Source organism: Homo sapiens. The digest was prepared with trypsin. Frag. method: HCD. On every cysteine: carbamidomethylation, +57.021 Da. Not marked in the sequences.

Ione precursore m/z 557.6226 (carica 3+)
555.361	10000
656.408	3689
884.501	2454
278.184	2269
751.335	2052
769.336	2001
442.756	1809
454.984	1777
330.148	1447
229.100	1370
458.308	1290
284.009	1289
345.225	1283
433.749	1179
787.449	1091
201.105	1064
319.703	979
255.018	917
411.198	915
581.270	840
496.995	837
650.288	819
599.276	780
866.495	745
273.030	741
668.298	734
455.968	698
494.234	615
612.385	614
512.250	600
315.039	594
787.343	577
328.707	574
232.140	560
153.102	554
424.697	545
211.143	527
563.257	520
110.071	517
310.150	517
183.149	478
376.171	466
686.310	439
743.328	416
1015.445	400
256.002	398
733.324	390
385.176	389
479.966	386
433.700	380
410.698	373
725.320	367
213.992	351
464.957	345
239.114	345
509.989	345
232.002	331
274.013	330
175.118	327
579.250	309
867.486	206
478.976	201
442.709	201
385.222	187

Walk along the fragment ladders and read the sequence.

With a charge of 3+, the precursor at m/z 557.6226 amounts to 1669.846 Da as a neutral molecule.

y ladder, starting at 19.018 for water plus a proton, read from the C-terminus:
y1 175.118: +156.100 = R
y2 232.140: +57.022 = G
y3 345.225: +113.085 = L/I
y4 458.308: +113.083 = L/I
y5 555.361: +97.053 = P
y6 656.408: +101.047 = T
y7 787.449: +131.041 = M
y8 884.501: +97.052 = P
From the final y ion to the whole peptide (MH+): 786.35 = a gap that this step does not resolve

The b ions, taken from the N-terminus, build up from a proton (1.007):
b? 310.150: +309.143 = a gap that this step does not resolve
b? 411.198: +101.048 = T
b? 512.250: +101.052 = T
b? 599.276: +87.026 = S
b? 686.310: +87.034 = S
b? 1015.445: +329.135 = a gap that this step does not resolve

From b 686.310, y 884.501 and the neutral mass: 101.05 = T

The steps fix [gap 309.143]TTSSTPMTPLLGR, where a mass stands for residues that they leave open. L = Leu or Ile.

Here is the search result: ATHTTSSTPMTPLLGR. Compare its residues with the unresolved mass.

ATH accounts for the 309.143 gap (calc. 309.144).
Whole peptide: calculated 1669.846 Da, measured 1669.846.

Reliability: 99%
Assignments: 175.118 (y1); 232.140 (y2); 345.225 (y3); 458.308 (y4); 555.361 (y5); 278.184 (y5 2+); 656.408 (y6); 328.707 (y6 2+); 787.449 (y7); 884.501 (y8); 442.756 (y8 2+); 310.150 (b3); 411.198 (b4); 512.250 (b5); 599.276 (b6); 686.310 (b7); 442.709 (b9 2+); 1015.445 (b10); 319.703 (y6-H2O 2+); 385.222 (y7-H2O 2+); 866.495 (y8-H2O); 433.749 (y8-H2O 2+); 494.234 (b5-H2O); 581.270 (b6-H2O); 668.298 (b7-H2O); 385.176 (b8-H2O 2+); 433.700 (b9-H2O 2+); 183.149 (PL-CO internal); 201.105 (PM-CO internal); 211.143 (PL internal); 229.100 (PM internal); 239.114 (TH internal); 330.148 (TPM internal); 110.071 (imm(H))